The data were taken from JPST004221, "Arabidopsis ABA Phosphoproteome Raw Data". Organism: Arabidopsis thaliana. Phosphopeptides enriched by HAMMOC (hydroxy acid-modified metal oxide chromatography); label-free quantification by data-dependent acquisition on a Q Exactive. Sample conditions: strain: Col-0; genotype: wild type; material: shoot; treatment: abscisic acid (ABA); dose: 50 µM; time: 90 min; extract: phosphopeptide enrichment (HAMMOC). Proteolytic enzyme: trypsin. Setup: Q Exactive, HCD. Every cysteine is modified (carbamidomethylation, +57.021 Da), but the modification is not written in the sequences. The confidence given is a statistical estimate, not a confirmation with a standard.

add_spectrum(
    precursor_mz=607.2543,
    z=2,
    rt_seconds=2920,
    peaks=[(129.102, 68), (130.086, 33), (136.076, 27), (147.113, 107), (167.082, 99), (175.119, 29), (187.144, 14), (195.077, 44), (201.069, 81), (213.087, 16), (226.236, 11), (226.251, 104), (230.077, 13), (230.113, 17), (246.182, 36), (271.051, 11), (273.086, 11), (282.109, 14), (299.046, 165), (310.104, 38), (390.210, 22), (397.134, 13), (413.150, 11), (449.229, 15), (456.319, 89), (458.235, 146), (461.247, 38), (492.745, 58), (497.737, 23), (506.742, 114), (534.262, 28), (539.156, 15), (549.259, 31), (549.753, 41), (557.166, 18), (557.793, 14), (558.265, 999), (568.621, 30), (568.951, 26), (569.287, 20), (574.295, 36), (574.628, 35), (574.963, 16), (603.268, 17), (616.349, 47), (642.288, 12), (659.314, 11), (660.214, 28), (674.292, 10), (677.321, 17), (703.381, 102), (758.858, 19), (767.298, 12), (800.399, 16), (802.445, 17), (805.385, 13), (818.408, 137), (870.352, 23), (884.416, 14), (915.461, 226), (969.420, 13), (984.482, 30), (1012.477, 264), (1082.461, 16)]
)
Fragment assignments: [(147.113, "y1"), (246.182, "y2"), (456.319, "y4"), (616.349, "y5"), (703.381, "y6"), (818.408, "y7"), (915.461, "y8"), (458.235, "y8 2+"), (1082.461, "y9"), (299.046, "b2"), (129.102, "y1-H2O"), (130.086, "y1-NH3"), (800.399, "y7-H2O"), (449.229, "y8-H2O 2+"), (984.482, "y9-H3PO4"), (492.745, "y9-H3PO4 2+"), (201.069, "b2-H3PO4"), (413.150, "b4-H3PO4"), (660.214, "b6-H3PO4"), (870.352, "b8-H3PO4"), (969.420, "b9-H3PO4"), (271.051, "a2"), (558.265, "parent-H3PO4 2+"), (213.087, "int(PD)")]
Match: MS(+79.97)PDSCPLVK
Confidence: secure, 99%
Mods: phosphorylation on S2 | Formula: C47H81N12O19PS2 | Calculated monoisotopic mass: 1212.4920 Da | Precursor error: +1.7 ppm | Protein: Coatomer subunit zeta-2 (At3g09800, Q84LG4) | Protein positions: 1-10 | Taxon: Arabidopsis thaliana | Precursor neutral mass: 1212.494 Da